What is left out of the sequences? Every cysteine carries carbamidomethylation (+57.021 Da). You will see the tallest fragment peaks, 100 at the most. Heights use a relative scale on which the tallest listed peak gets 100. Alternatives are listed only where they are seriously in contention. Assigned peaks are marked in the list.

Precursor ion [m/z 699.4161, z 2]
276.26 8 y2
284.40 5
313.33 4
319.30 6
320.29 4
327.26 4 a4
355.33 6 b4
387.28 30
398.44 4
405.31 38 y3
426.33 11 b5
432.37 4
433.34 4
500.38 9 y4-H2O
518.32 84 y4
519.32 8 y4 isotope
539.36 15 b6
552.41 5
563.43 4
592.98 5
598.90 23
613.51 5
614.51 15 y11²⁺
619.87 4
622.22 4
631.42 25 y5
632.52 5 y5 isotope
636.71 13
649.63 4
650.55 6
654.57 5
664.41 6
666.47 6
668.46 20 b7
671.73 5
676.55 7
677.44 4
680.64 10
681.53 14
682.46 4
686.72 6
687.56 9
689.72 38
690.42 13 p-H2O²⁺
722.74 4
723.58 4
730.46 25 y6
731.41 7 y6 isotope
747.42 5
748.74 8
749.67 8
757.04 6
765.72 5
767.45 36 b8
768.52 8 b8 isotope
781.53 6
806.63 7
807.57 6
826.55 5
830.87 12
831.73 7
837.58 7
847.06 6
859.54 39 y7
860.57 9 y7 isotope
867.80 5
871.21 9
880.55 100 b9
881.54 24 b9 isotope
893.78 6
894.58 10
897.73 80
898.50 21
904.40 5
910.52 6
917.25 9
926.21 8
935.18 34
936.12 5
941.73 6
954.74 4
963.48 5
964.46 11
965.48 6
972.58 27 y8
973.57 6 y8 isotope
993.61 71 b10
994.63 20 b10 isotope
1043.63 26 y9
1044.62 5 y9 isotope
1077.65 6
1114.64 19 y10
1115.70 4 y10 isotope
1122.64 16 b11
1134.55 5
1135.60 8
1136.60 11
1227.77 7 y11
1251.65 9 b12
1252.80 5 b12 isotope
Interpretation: VAIAALEVLLEEK - 99%
Formula: C64H112N14O20
Intensity explained: 55%
Bond coverage: 11 of 12
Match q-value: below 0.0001
Order taken from the database: V1-A2

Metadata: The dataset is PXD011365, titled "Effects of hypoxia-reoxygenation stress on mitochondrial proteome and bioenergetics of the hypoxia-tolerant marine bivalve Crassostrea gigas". Derived from Magallana gigas. Sample details: material: gill mitochondria; extract: phosphoprotein-enriched mitochondrial proteins. Enzyme used for proteolysis: trypsin. Fragment masses are of low resolution, good to about 0.5 m/z.